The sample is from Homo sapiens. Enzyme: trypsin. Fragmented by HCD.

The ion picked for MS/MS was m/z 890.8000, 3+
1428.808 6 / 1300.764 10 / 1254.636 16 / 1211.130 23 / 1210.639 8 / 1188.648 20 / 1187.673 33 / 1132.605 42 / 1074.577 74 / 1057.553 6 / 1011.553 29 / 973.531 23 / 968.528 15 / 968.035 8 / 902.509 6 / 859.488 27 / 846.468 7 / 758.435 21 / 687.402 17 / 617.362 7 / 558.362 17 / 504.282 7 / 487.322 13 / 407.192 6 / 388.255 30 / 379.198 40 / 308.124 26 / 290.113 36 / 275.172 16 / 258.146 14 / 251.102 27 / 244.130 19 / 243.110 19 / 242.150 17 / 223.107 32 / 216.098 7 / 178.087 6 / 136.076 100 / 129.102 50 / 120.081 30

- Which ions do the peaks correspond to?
  275.172 [y2+ +QK]; 388.255 [y3+ +L]; 487.322 [y4+ +V]; 558.362 [y5+ +A]; 687.402 [y6+ +E]; 758.435 [y7+ +A]; 859.488 [y8+ +T]; 973.531 [y9+ +N]; 1074.577 [y10+ +T]; 1187.673 [y11+ +I]; 902.509 [y16++]; 968.035 [y17++ +M]; 1011.553 [y18++ +S]; 1132.605 [y20++ +NQ]; 1210.639 [y22++ +GV]; 251.102 [b2+ +YS]; 308.124 [b3+ +G]; 407.192 [b4+ +V]; 129.102 [y1-H2O+]; 258.146 [y2-NH3+]; 1057.553 [y10-NH3+]; 290.113 [b3-H2O+]; 223.107 [a2+]; 379.198 [a4+]; 216.098 [internal QS]; 242.150 [internal LQ]; 243.110 [internal NQ]; 244.130 [internal DK]; 504.282 [internal LFDK]; 120.081 [immonium F]; 136.076 [immonium Y]

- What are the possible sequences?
  YSGVNQSMLFDKLITNTAEAVLQK
Confidence: 0.99